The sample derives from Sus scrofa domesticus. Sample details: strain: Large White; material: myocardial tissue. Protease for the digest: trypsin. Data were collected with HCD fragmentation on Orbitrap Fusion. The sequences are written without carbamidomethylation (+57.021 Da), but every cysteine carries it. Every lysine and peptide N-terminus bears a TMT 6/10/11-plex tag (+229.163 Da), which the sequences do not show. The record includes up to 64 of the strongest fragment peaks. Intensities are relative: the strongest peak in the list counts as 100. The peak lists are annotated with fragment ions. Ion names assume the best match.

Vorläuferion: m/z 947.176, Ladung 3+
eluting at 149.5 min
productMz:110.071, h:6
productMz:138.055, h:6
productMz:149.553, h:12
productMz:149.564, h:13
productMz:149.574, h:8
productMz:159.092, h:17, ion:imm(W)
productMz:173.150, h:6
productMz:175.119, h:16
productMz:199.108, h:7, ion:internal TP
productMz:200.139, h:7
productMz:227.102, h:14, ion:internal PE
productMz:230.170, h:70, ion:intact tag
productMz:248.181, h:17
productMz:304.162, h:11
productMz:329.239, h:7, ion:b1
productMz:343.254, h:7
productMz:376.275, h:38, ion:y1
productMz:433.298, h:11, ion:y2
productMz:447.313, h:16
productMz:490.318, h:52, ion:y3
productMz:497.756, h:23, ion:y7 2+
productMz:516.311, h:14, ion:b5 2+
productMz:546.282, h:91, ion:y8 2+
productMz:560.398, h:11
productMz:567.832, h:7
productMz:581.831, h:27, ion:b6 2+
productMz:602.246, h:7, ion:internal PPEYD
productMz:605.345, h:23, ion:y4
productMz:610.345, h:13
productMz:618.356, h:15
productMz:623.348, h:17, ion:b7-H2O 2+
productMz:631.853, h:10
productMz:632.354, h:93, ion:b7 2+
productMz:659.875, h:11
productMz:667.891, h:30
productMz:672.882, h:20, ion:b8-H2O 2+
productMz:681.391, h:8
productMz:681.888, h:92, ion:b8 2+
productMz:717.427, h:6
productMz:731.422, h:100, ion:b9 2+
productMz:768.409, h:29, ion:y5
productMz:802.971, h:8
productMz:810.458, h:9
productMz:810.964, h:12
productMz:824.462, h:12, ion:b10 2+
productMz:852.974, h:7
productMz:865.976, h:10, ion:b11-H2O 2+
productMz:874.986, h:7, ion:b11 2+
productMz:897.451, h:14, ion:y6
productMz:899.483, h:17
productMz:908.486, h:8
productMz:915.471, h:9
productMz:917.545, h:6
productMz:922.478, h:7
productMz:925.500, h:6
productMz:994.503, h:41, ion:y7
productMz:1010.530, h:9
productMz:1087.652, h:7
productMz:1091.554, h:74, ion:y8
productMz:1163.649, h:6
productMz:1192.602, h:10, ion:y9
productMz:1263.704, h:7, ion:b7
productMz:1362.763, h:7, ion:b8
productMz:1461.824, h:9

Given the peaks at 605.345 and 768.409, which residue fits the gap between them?
The gap amounts to 163.064; the matching residue is tyrosine (Y) at residue mass 163.063.

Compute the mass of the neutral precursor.
With 1.00728 as the proton mass, (m/z − 1.00728) × 3 = 2838.506 Da.

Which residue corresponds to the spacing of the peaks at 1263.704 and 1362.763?
The match is valine (V): gap 99.059, residue mass 99.068.

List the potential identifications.
VSKEEMTVVWTPPEYDGGK (confident)

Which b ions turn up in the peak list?
b1, b5, b6, b7, b8, b9, b10 and b11.

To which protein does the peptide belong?
Titin (A0A480SN35), residues 13182 to 13200; it is shared, with other genes numbering 19.

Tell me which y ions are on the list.
y1, y2, y3, y4, y5, y6, y7, y8 and y9.

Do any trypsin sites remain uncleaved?
Count: 1. Location: after K3.